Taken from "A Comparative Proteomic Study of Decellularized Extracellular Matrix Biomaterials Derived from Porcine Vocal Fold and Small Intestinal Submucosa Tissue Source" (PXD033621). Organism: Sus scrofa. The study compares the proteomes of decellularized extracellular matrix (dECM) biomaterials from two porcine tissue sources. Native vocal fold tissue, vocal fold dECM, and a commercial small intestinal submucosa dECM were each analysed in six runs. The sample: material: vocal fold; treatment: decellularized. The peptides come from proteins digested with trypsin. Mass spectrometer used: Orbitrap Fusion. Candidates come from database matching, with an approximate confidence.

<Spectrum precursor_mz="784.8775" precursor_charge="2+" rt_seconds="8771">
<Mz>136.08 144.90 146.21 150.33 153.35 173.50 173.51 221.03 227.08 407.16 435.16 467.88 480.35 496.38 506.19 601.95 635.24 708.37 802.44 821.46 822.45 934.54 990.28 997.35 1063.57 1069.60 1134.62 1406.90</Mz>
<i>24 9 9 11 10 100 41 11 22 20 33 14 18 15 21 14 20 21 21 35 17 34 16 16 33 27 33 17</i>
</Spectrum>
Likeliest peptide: [Formyl]-ENYAELLDDAFLK (possible, 40%)
Measured neutral mass: 1567.740 Da
Matched peaks: [(821.46, "y7"), (934.54, "y8"), (435.16, "b3"), (1063.57, "y9"), (1134.62, "y10"), (136.08, "immonium Y"), (708.37, "y6"), (506.19, "b4"), (635.24, "b5"), (407.16, "a3")]